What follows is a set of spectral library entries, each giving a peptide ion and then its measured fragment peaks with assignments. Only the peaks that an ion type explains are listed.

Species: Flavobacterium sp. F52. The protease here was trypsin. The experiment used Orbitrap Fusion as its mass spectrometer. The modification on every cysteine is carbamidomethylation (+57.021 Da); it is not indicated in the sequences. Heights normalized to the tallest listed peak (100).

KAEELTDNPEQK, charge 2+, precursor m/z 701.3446
258.142 19 y2-NH3+
275.173 12 y2+
458.222 13 b4+
483.249 12 y4-H2O+
499.742 13 b9++
501.265 20 y4+
571.307 50 b5+
615.307 23 y5+
692.339 17 prec-H2O++
692.837 100 prec-NH3++
730.332 20 y6+
787.380 31 b7+
831.386 44 y7+
1273.589 13 y11+
Certainty: very strong, 99%

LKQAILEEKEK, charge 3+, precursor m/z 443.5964
258.147 4 y2-H2O+
276.157 9 y2+
313.187 10 internal-QAI
322.668 5 y5-H2O++
328.200 7 internal-KQA
370.243 12 b3+
387.187 8 internal-EEK
388.214 8 y6++
404.251 21 y3+
413.289 8 a4+
424.258 12 b4-NH3+
441.281 41 b4+
500.267 4 internal-LEEK
515.280 20 y4-H2O+
516.228 17 internal-EEKE
526.368 13 a5+
533.290 50 y4+
535.299 29 y9-H2O++
535.794 26 y9-NH3++
537.338 5 b5-NH3+
544.304 6 y9++
554.364 32 b5+
599.836 6 y10-NH3++
608.349 26 y10++
644.322 38 y5-H2O+
662.333 100 y5+
757.403 10 y6-H2O+
775.417 95 y6+
888.504 18 y7+
941.527 6 y8-H2O+
959.537 18 y8+
Certainty: very strong, 99%

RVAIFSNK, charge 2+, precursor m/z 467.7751
261.156 17 y2+
327.213 10 b3+
330.177 13 y3-H2O+
331.164 5 y3-NH3+
348.188 15 y3+
412.301 49 a4+
423.269 5 b4-NH3+
440.297 89 b4+
458.769 19 prec-H2O++
459.263 55 prec-NH3++
478.228 4 y4-NH3+
495.255 10 y4+
559.369 72 a5+
587.365 100 b5+
646.402 41 a6+
656.385 40 b6-H2O+
674.395 99 b6+
679.372 6 y6+
760.443 37 a7+
771.418 11 b7-NH3+
788.440 71 b7+
Certainty: very strong, 99%

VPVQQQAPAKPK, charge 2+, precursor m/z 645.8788
244.167 30 y2+
489.775 7 y9-NH3++
498.283 10 y9++
535.289 40 b5-NH3+
540.349 32 y5+
552.311 10 b5+
587.830 10 y11-NH3++
588.332 12 y11-NH3++ M+1
596.342 100 y11++
611.383 16 y6+
680.372 14 b6+
739.441 18 y7+
751.407 41 b7+
867.504 14 y8+
995.562 12 y9+
1047.594 11 b10+
Certainty: very strong, 99%